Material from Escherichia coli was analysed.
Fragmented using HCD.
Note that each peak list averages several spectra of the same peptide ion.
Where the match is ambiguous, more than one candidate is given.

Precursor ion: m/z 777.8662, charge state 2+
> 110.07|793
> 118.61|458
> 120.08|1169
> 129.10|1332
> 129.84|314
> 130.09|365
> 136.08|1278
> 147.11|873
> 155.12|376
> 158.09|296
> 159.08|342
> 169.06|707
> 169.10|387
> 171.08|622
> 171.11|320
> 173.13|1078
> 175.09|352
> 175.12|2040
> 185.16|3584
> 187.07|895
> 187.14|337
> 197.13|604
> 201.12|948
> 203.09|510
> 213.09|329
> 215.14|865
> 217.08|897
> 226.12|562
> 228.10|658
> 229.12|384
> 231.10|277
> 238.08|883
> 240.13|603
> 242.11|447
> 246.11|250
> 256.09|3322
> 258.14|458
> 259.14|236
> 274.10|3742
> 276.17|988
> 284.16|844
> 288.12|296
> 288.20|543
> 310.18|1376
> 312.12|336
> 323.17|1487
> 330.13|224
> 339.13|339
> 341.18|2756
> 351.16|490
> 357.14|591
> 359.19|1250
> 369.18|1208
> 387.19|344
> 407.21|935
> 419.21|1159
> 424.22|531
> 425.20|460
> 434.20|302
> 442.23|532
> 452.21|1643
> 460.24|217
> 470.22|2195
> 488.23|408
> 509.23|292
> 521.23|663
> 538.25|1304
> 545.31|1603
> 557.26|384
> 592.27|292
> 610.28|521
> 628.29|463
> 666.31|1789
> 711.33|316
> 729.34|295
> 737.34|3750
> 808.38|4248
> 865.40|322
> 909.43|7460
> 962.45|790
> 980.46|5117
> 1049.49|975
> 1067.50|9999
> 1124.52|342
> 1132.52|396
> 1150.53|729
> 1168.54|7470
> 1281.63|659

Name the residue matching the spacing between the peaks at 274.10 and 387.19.
Observed difference: 113.09. Matching residue: leucine or isoleucine (L/I). Residue mass: 113.08.

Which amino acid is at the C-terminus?
R, that is, arginine.

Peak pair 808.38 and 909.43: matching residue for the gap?
With a residue mass of 101.05, threonine (T) matches the gap of 101.05.

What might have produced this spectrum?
{"EGSLTSATAAQMMTR": "99%"}

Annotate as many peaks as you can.
158.09 = y1-17 | 159.08 = a2 | 169.06 = b2-18 | 173.13 = int SL-28 | 175.12 = y1 | 187.07 = b2 | 187.14 = int LT-28 | 197.13 = int LT-18 | 201.12 = int SL | 215.14 = int LT | 240.13 = int GSL-18 | 246.11 = a3 | 256.09 = b3-18 | 258.14 = int GSL | 259.14 = y2-17 | 274.10 = b3 | 276.17 = y2 | 359.19 = a4 | 369.18 = b4-18 | 387.19 = b4 | 407.21 = y3 | 460.24 = a5 | 470.22 = b5-18 | 488.23 = b5 | 538.25 = y4 | 557.26 = b6-18 | 628.29 = b7-18 | 666.31 = y5 | 729.34 = b8-18 | 737.34 = y6 | 808.38 = y7 | 909.43 = y8 | 962.45 = y9-18 | 980.46 = y9 | 1049.49 = y10-18 | 1067.50 = y10 | 1150.53 = y11-18 | 1168.54 = y11 | 1281.63 = y12

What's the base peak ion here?
The peak at m/z 1067.50 is the ion y10, which here means the last 10 residues (SATAAQMMTR), charge 1+.

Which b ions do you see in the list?
b2, b3, b4 and b5.